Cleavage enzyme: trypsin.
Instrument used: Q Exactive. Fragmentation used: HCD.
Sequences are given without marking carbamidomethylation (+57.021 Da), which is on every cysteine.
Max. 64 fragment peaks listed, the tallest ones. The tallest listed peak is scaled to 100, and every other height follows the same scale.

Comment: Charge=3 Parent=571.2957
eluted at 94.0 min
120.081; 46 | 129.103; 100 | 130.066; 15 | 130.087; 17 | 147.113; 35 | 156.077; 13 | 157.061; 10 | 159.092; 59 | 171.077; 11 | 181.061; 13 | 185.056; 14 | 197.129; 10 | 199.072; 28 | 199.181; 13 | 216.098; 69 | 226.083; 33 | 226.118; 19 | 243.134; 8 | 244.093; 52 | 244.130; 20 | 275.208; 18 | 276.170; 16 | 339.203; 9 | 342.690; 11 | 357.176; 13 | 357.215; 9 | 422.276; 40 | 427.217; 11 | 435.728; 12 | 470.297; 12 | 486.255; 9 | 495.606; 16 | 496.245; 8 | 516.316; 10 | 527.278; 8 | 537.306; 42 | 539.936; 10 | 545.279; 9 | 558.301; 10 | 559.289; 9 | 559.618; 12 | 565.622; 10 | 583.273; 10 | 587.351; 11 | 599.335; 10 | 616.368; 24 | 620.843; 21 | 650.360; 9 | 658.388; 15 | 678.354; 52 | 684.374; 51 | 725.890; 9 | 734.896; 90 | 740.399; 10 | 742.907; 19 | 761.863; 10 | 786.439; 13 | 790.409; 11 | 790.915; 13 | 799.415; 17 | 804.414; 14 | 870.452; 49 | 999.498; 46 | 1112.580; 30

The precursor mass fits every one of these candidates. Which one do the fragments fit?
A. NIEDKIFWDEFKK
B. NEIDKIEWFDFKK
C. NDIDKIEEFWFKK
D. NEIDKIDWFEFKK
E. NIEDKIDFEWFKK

NEIDKIEWFDFKK, labeled B.

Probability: 99%
Ions assigned:
120.081: imm F
129.103: y1-H2O
130.087: y1-NH3
147.113: y1
159.092: imm W
216.098: a2
226.083: b2-H2O
243.134: EI internal
244.093: b2
244.130: DK internal
275.208: y2
276.170: FK internal
342.690: y5(2+)
357.176: b3
357.215: IDK internal
422.276: y3
427.217: y6-NH3(2+)
435.728: y6(2+)
470.297: IDKI internal
486.255: EIDK internal
537.306: y4
565.622: parent-NH3(3+)
583.273: b5-NH3
620.843: y9(2+)
678.354: y10(2+)
684.374: y5
725.890: y11-H2O(2+)
734.896: y11(2+)
790.409: y12-H2O(2+)
790.915: y12-H2O(2+) isotope
799.415: y12(2+)
870.452: y6
999.498: y7
1112.580: y8